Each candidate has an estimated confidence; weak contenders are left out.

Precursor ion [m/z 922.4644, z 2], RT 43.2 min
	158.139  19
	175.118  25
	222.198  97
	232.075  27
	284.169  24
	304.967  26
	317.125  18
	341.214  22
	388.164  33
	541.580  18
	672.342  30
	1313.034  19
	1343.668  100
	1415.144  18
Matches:
- AC(cam)VGLPPQNHMLLEHK, probability 90%
Chemical formula: C80H130N24O22S2
Monoisotopic mass: 1842.9233 Da
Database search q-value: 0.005
From protein: Inositol-3-phosphate synthase 1 (Isyna1, Q9JHU9)
Location: 492-507
Neutral mass: 1842.914 Da
Residues whose order the peaks leave open: A1-C2, V3-G4, P6-E14, H15-K16
Identified fragments: 1343.67 [y11], 388.16 [b4], 672.34 [y11(2+)], 232.08 [b2], 284.17 [y2], 317.13 [int(C(cam)VG)]

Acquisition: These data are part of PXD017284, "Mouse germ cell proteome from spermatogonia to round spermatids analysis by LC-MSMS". Sample source (organism): Mus musculus. Experimental condition: material: male germ cells; fraction: fraction 3. enzyme=trypsin. Instrument used: Q Exactive HF. Fragmentation used: HCD.